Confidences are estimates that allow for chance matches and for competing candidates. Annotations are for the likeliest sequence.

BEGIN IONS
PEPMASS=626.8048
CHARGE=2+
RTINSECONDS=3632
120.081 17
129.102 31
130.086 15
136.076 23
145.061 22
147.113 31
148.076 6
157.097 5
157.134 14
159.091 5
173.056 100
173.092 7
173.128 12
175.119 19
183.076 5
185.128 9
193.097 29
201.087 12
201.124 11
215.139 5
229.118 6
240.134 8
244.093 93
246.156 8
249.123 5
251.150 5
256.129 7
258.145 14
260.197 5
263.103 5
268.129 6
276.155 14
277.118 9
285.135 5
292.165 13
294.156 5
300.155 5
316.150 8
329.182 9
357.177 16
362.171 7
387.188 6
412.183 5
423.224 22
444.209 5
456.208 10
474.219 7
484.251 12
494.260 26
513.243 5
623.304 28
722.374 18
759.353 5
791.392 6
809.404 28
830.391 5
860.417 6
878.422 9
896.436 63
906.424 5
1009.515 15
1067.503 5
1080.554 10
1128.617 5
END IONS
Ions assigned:
147.113,y1
276.155,y2
423.224,y3
494.260,y4
623.304,y5
722.374,y6
809.404,y7
896.436,y8
1009.515,y9
1080.554,y10
173.056,b1
244.093,b2
357.177,b3
444.209,b4
759.353,b7
830.391,b8
129.102,y1-H2O
130.086,y1-NH3
258.145,y2-H2O
791.392,y7-H2O
878.422,y8-H2O
145.061,a1
329.182,a3
157.134,internal-AL-CO
173.092,internal-EA-CO
173.128,internal-LS-CO
183.076,internal-EA-H2O
185.128,internal-AL
201.087,internal-EA
201.124,internal-LS
229.118,internal-VE
249.123,internal-FE-CO
277.118,internal-FE
300.155,internal-VEA
316.150,internal-SVE
387.188,internal-SVEA
120.081,immonium F
Best match: [+43.0058]-EALSSVEAFEK
Match probability: 99%
PTMs: carbamylation on the N-terminus; Monoisotopic mass: 1251.5983 Da; Mass error: -2.6 ppm; Share of listed intensity explained: 76%; Bond coverage: 10 of 10; From protein: Trafficking protein particle complex subunit 10 (TRAPPC10, P48553)

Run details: In terms of species, the sample is from Homo sapiens. Enzyme: trypsin. Fragmentation = HCD.